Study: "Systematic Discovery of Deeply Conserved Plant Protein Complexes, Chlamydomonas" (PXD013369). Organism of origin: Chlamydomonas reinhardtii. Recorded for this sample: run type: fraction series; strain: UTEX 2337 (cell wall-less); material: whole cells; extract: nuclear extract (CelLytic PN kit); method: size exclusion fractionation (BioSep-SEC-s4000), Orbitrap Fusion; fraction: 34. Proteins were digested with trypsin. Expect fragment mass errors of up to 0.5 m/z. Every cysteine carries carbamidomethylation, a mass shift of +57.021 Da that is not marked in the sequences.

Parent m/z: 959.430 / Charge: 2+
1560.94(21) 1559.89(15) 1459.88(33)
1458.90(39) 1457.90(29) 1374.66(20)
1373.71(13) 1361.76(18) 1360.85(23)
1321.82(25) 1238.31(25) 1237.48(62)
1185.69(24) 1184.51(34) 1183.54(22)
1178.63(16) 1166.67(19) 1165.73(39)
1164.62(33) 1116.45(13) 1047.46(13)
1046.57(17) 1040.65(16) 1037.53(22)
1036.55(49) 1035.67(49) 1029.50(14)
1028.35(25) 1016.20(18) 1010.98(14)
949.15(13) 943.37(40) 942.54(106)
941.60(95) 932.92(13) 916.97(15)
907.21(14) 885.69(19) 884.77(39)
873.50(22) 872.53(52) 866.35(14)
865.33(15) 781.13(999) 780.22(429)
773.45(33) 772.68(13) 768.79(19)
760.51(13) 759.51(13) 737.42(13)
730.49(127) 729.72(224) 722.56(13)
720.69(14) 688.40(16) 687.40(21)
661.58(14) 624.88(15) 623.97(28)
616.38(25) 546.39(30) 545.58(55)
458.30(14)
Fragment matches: {"545.58": "y7", "616.38": "y8", "687.40": "y9", "729.72": "y17^2+", "872.53": "y12", "873.50": "y12 isotope", "1035.67": "y13", "1164.62": "y14", "1360.85": "y16", "1361.76": "y16 isotope", "1373.71": "b15", "1457.90": "y17"}
Top hit: GSNDSPPVEYGGAAAGGGAAGR, fairly confident, 90%
Modified residues: none; Elemental formula: C78H120N26O31; Theoretical neutral mass: 1916.8613 Da; Cleavages seen: 8 of 21; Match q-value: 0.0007; Source protein: Argonaute-like protein (CHLRE_04g214250v5, A0A2K3DTU5); Protein's organism: Chlamydomonas reinhardtii; Residues the ladder does not order: G1-S5, P7-V8, G11-A13, G16-R22